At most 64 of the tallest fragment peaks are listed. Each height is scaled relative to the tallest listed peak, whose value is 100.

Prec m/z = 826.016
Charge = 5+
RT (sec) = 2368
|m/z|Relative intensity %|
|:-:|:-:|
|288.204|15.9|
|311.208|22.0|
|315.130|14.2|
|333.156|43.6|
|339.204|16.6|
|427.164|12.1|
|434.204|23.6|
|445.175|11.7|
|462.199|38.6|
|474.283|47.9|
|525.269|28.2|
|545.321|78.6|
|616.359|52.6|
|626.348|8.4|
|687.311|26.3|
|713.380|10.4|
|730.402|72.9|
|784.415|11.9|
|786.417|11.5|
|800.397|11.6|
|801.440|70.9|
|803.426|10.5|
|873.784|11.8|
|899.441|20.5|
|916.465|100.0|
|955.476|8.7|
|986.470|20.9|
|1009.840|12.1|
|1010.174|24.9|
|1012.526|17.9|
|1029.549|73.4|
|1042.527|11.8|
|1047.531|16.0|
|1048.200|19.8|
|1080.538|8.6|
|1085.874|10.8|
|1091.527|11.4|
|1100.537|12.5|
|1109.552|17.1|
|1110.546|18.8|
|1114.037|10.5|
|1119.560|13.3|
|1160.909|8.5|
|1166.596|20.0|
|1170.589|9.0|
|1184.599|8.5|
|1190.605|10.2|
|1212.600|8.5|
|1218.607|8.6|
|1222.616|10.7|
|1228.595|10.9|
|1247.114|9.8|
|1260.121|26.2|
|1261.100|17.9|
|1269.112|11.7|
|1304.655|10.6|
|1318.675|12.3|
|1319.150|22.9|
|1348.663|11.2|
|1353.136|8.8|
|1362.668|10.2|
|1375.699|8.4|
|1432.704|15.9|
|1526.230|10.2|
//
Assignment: FQGEPAGLADIFFDFDRYHIRSDAQTVLDANAAWLR (probable)
Modifications: none
Formula: C188H273N51O55
Theoretical neutral mass: 4125.0133 Da
Explained intensity: 65%
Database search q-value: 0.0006
Protein: Peptidoglycan-associated lipoprotein (pal, A0A0K2GHI1)
Protein positions: 120-155
Taxon: Nitrospira moscoviensis
Assignments: 916.47 (y8), 545.32 (y4), 1029.55 (y9), 730.40 (y6), 801.44 (y7), 616.36 (y5), 474.28 (y3), 333.16 (b3), 462.20 (b4), 525.27 (int. PAGLAD), 687.31 (b7), 1010.17 (y25³⁺ 13C), 434.20 (a4), 899.44 (y8-NH3), 1012.53 (y9-NH3), 1109.55 (y28³⁺), 339.20 (int. PAGL), 1047.53 (y26³⁺), 288.20 (y2), 315.13 (int. QGE), 1009.84 (y25³⁺), 784.42 (y7-NH3), 445.18 (b4-NH3), 800.40 (b8), 1228.60 (b12-H2O), 1085.87 (y27³⁺), 713.38 (y6-NH3)

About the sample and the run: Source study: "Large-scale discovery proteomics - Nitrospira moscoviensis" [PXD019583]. The sample derives from Nitrospira moscoviensis. The sample: strain: M-1; genome: NZ_CP011801.1; material: cells; medium: NOB mineral salts medium with nitrite; setting: membrane bioreactor, steady state; extract: membrane protein fraction (DDM solubilised). Peptides were generated by digestion with trypsin. Measurements were performed with Q Exactive as the instrument.